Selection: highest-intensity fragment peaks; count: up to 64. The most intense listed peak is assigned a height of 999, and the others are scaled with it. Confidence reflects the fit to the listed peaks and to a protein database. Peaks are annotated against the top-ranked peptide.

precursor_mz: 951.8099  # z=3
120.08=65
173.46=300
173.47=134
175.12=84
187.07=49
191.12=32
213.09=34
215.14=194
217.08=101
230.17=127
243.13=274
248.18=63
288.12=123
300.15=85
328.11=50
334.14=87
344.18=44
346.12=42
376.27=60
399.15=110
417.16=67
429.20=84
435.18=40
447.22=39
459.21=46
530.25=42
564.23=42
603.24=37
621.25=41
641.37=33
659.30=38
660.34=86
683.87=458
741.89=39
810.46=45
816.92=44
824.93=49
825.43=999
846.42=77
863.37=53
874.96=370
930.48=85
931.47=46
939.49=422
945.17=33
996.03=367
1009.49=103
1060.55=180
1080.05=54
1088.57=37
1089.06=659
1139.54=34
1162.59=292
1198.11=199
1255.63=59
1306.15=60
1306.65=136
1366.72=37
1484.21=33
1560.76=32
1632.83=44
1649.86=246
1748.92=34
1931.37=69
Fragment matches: 825.43: y12^2+ | 1089.06: y17^2+ | 683.87: y9^2+ | 939.49: y14^2+ | 874.96: y13^2+ | 996.03: y15^2+ | 1162.59: y18^2+ | 243.13: b2 | 1649.86: y12 | 1198.11: y19^2+ | 215.14: a2 | 1060.55: y16^2+ | 1306.65: y21^2+ isotope | 230.17: tag ion | 288.12: int TDA | 217.08: int TD | 334.14: int DAF | 660.34: y6 | 930.48: y14-18^2+ | 300.15: int GEI | 429.20: int GEIE | 175.12: y1 | 846.42: y7 | 417.16: int ETDA | 120.08: imm. F | 1306.15: y21^2+ | 1255.63: y20^2+ | 1080.05: y17-18^2+ | 863.37: b8 | 328.11: int ETD-18 | 187.07: int DA | 459.21: b4 | 1632.83: y12-17 | 816.92: y12-17^2+ | 344.18: b3 | 530.25: b5 | 346.12: int ETD | 435.18: int TDAF | 447.22: int FGEI | 659.30: b6-18 | 1748.92: y13
Peptide call: IETDAFGEIEVPADK(tmt)YWGAQTQR 0.99
PTMs: a TMT 6/10/11-plex tag on K15
Error: -3.7 ppm
Share of listed intensity explained: 82%
Backbone bonds with an ion: 14 of 22
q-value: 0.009
Protein's organism: Chaetomium thermophilum

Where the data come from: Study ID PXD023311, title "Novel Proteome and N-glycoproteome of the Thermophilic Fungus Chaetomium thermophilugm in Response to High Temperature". The sample was obtained from Thermochaetoides thermophila. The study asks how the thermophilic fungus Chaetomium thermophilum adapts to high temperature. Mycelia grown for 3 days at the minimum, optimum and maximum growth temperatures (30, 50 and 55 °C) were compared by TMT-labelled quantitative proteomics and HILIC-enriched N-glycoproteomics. The sample: strain: CGMCC 3.17990; material: mycelium; medium: CCM medium; time: 3 days growth; temperature: 30, 50 and 55 °C mixed in one TMT set; fraction: 10. The protein sample was treated with trypsin for digestion. The instrument in this experiment was Q Exactive Plus; ions were fragmented by HCD.